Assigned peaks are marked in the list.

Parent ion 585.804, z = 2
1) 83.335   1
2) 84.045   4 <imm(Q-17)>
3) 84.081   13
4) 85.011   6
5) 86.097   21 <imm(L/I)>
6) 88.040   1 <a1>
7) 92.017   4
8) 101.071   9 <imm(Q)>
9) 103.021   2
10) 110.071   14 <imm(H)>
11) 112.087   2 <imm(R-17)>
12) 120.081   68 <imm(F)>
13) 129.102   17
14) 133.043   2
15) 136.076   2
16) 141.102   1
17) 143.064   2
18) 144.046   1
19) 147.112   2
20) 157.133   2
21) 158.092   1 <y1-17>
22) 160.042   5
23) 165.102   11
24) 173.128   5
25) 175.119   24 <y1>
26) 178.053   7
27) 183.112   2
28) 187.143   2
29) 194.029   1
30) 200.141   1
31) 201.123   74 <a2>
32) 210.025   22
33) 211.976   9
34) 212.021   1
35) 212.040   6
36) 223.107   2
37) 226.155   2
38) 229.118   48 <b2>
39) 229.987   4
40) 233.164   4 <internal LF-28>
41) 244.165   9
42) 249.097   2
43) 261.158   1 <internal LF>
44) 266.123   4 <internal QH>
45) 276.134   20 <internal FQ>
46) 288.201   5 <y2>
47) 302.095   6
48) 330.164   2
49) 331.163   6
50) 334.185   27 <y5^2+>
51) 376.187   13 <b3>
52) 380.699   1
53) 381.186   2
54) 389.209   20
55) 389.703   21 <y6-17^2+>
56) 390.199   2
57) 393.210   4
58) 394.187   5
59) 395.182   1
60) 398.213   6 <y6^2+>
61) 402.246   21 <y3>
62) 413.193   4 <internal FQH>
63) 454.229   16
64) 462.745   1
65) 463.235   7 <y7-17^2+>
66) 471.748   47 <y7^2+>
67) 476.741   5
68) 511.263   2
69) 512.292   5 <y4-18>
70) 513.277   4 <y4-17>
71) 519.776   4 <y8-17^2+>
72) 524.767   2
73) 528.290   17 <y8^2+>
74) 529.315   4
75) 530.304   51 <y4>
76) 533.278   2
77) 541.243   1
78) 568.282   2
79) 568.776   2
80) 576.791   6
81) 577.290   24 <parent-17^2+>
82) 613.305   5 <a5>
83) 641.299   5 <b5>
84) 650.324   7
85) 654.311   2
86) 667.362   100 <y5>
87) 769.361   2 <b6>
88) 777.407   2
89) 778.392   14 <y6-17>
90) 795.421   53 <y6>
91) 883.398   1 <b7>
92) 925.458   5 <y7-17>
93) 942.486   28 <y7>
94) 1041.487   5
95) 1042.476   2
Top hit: DLFQHQNIR (prob. 0.99)
PTMs: none
Elemental formula: C51H79N17O15
Share of listed intensity explained: 75%
Bond coverage: 8 of 8
From protein: Probable non-ribosomal peptide synthetase (PA2402, Q9I179)
Residues: 1068-1076
Species: Pseudomonas aeruginosa
Measured neutral mass: 1169.593 Da
Order not shown by the fragments: none

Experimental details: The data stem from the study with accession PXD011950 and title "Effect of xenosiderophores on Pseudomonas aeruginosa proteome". Source species: Pseudomonas aeruginosa PAO1. The sample: strain: PAO1; material: cell lysate; medium: iron-starvation medium. Protease: trypsin. Run on Q Exactive.